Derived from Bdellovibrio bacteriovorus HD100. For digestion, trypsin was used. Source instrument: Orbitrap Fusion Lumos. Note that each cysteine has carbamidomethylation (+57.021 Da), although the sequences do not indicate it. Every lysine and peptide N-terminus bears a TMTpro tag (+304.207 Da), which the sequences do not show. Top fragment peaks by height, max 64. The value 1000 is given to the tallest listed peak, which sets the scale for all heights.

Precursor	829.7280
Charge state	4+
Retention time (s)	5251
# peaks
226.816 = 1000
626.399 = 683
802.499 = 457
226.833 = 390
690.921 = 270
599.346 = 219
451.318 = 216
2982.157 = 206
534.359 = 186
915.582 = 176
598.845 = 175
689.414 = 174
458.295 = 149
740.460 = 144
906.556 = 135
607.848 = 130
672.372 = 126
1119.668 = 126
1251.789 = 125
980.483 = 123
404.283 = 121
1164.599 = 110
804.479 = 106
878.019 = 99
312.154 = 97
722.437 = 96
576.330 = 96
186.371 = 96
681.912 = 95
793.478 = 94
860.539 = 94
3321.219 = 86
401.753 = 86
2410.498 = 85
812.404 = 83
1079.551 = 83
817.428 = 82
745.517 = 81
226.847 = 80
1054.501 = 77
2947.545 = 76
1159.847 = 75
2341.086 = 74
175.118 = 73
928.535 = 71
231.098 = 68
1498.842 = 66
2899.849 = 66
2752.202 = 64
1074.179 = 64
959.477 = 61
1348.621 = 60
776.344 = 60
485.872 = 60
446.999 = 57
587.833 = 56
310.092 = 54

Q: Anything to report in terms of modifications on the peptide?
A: Nope.

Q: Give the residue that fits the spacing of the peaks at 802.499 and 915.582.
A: It works out to 113.083, which fits leucine or isoleucine (L/I) (residue mass 113.084).

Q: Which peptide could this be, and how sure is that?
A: VGDILIDTTEVTFQVEPSPSKK
Chance of being right: 0.99

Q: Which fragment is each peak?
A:
451.318: y1+
534.359: y4++
1251.789: y6+
626.399: y6++
690.921: y7++
740.460: y8++
804.479: y9++
878.019: y10++
928.535: y11++
404.283: b1+
576.330: b3+
689.414: b4+
802.499: b5+
915.582: b6+
681.912: y7-H2O++

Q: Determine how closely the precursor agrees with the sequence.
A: Against the calculated m/z of 829.7272, the error is +1.0 ppm.

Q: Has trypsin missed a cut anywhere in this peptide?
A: After K21; 1 in total.

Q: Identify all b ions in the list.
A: b1, b3, b4, b5 and b6.

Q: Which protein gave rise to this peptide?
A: Uncharacterized protein (Bd2391, Q6MKJ7), residues 57 to 78.